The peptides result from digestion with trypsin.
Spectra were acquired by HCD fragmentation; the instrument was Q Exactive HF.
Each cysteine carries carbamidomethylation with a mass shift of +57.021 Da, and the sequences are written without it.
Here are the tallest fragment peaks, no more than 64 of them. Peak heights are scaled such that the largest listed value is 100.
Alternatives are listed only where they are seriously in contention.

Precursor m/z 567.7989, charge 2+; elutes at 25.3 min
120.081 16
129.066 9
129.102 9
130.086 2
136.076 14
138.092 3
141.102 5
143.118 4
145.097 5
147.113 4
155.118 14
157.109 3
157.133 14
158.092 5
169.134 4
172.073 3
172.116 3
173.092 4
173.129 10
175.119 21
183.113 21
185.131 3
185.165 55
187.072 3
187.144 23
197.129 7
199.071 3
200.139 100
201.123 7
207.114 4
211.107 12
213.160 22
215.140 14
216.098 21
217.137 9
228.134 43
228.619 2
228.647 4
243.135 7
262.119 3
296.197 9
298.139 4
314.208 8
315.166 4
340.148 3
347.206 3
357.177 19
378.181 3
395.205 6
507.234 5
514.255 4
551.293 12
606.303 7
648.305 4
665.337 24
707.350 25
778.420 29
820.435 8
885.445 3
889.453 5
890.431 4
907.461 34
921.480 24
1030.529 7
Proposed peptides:
- NLEINGVGYR | 0.99
Elemental formula: C49H79N15O16; Calculated monoisotopic mass: 1133.5829 Da; Matched intensity: 47%; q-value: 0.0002; Order not fixed by the main ion series: N1-L2, G6-V7, G8-Y9
Ion assignments:
120.081 16 ?
129.066 9 ?
129.102 9 ?
130.086 2 ?
136.076 14 Imm-Y
138.092 3 ?
141.102 5 ?
143.118 4 ?
145.097 5 ?
147.113 4 ?
155.118 14 ?
157.109 3 y1-H2O
157.133 14 ?
158.092 5 y1-NH3
169.134 4 ?
172.073 3 NG internal
172.116 3 ?
173.092 4 ?
173.129 10 ?
175.119 21 y1
183.113 21 ?
185.131 3 ?
185.165 55 ?
187.072 3 ?
187.144 23 ?
197.129 7 ?
199.071 3 ?
200.139 100 a2
201.123 7 ?
207.114 4 ?
211.107 12 b2-NH3
213.160 22 ?
215.140 14 LE-CO internal
216.098 21 ?
217.137 9 ?
228.134 43 b2
228.619 2 ?
228.647 4 ?
243.135 7 LE internal
262.119 3 ?
296.197 9 ?
298.139 4 ?
314.208 8 ?
315.166 4 ?
340.148 3 b3-NH3
347.206 3 ?
357.177 19 b3
378.181 3 y3-NH3
395.205 6 y3
507.234 5 ?
514.255 4 ?
551.293 12 y5
606.303 7 ?
648.305 4 y6-NH3
665.337 24 y6
707.350 25 ?
778.420 29 y7
820.435 8 ?
885.445 3 ?
889.453 5 y8-H2O
890.431 4 y8-NH3
907.461 34 y8
921.480 24 ?
1030.529 7 ?